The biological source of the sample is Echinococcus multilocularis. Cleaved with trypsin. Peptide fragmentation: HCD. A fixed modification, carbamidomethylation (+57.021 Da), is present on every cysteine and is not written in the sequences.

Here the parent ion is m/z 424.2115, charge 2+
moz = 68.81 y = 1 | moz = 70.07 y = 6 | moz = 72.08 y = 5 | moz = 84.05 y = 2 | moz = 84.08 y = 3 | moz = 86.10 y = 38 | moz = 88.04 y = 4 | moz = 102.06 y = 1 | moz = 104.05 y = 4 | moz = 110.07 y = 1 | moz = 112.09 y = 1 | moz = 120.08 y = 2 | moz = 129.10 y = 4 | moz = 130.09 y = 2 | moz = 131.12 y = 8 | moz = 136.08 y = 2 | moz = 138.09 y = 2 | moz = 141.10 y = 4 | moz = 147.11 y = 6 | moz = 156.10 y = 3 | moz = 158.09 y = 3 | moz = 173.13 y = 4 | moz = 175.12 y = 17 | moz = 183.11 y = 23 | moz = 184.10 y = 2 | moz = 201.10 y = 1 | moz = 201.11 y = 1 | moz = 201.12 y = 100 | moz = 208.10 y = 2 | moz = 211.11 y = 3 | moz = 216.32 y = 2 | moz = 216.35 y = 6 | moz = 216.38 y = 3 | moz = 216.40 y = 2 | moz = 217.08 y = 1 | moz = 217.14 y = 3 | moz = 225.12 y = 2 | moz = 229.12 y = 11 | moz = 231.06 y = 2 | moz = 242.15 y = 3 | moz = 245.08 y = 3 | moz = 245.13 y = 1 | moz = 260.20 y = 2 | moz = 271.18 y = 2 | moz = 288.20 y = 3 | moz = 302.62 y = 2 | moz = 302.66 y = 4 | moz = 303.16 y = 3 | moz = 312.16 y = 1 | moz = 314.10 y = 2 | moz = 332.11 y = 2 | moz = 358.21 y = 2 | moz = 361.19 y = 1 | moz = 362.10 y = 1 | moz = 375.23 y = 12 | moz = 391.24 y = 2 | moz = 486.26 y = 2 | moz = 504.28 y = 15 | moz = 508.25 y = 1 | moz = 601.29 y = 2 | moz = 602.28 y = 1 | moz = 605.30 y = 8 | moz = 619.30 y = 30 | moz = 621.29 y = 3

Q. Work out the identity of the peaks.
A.
y1	175.12
y2	288.20
y3	375.23
y4	504.28
y5	619.30
b2	229.12
y1-NH3	158.09
y2-NH3	271.18
y3-NH3	358.21
y4-H2O	486.26
y5-H2O	601.29
y5-NH3	602.28
b2-H2O	211.11
a1	88.04
a2	201.12
int. ES	217.08
int. DE	245.08
int. DES-H2O	314.10
int. DES	332.11
immonium E-H2O	84.05
immonium L/I	86.10
immonium E	102.06
immonium R-NH3	112.09

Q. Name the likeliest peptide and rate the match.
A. DLDESLR, probability 0.99

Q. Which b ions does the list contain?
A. b2.

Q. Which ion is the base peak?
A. The signal at m/z 201.12 corresponds to a2, namely the first 2 residues (DL), charge 1+, minus CO.

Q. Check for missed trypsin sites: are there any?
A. No missed sites.

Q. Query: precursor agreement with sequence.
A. Against the calculated m/z of 424.2114, the error is +0.2 ppm.